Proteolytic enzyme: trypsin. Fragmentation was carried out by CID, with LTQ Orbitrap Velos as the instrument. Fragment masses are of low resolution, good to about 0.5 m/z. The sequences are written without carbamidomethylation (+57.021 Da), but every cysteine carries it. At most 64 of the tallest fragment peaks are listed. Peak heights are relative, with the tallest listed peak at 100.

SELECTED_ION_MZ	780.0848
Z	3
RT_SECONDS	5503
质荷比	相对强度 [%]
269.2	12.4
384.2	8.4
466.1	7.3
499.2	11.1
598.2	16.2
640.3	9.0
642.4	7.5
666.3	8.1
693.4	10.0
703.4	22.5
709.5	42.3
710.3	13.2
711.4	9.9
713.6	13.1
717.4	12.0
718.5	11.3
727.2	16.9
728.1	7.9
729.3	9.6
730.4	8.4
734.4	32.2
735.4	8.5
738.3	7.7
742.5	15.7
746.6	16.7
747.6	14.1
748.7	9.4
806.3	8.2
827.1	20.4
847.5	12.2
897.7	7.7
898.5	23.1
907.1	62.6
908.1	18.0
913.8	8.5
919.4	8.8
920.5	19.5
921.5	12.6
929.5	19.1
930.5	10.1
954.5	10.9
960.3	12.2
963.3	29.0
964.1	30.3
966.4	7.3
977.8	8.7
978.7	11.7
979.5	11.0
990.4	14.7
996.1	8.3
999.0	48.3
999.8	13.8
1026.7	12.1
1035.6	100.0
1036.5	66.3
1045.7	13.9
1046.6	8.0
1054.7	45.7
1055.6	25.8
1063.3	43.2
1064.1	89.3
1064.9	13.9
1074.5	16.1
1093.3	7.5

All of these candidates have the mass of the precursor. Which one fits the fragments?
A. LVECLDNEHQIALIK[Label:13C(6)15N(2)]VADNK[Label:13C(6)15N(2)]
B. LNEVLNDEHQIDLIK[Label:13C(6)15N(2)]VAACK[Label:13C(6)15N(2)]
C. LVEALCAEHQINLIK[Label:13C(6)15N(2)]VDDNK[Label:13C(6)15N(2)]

C, i.e. LVEALCAEHQINLIK[Label:13C(6)15N(2)]VDDNK[Label:13C(6)15N(2)].

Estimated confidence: 99%
Assignments: [(269.2, "y2"), (384.2, "y3"), (499.2, "y4"), (598.2, "y5"), (709.5, "y18 3+"), (727.2, "y12 2+"), (734.4, "y6"), (735.4, "y6 M+1"), (742.5, "y19 3+"), (746.6, "b13 2+"), (827.1, "y14 2+"), (847.5, "y7"), (897.7, "y15-H2O 2+"), (907.1, "y15 2+"), (920.5, "b16 2+"), (960.3, "y8"), (999.0, "y17 2+"), (1026.7, "b18-H2O 2+"), (1035.6, "b18 2+"), (1054.7, "y18-H2O 2+"), (1063.3, "y18 2+"), (1074.5, "y9")]